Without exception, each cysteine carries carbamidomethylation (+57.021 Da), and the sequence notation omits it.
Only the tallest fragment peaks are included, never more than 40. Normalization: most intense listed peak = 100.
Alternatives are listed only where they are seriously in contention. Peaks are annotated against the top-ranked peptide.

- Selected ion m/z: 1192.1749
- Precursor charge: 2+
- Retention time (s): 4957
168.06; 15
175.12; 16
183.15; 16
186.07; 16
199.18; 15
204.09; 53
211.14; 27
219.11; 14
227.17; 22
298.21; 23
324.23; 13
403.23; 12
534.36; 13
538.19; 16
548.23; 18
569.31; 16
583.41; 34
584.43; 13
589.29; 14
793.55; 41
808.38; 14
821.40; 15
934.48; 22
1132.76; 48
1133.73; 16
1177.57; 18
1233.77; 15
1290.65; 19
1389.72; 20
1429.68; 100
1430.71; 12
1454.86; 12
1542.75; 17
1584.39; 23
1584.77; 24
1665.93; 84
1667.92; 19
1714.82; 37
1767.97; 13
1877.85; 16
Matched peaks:
- y5, 583.41
- y7 +PL, 793.55
- y11, 1233.77
- y15, 1665.93
- b2 +II, 227.17
- b3 +A, 298.21
- a2, 199.18
- int(LPL), 324.23
- int(IAFA), 403.23
- int(PLPLI), 534.36
Best hit: IIAFATTPDGYTPELPLPLIIK
Confidence in the match: 90%
Other possibilities: none
PTMs: none
Share of listed intensity explained: 29%
Bond coverage: 6 of 21
Measured neutral mass: 2382.335 Da
Peptide ends: one end was not made by the enzyme
Order not fixed by the main ion series: F4-T7, P8-Y11, T12-L15, P16-L17, P18-K22

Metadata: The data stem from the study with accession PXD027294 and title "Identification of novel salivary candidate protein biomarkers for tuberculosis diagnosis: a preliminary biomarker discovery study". Sample species: Homo sapiens. Salivary proteins methanol/chloroform precipitated, FASP trypsin digestion, C18 desalting; nanoLC C18 (60 min 6-40% acetonitrile gradient) on Q Exactive Orbitrap, top-10 data-dependent acquisition, positive mode. The sample: material: saliva. The proteins had been digested by trypsin. For these measurements the instrument was Q Exactive and fragmentation was done by HCD.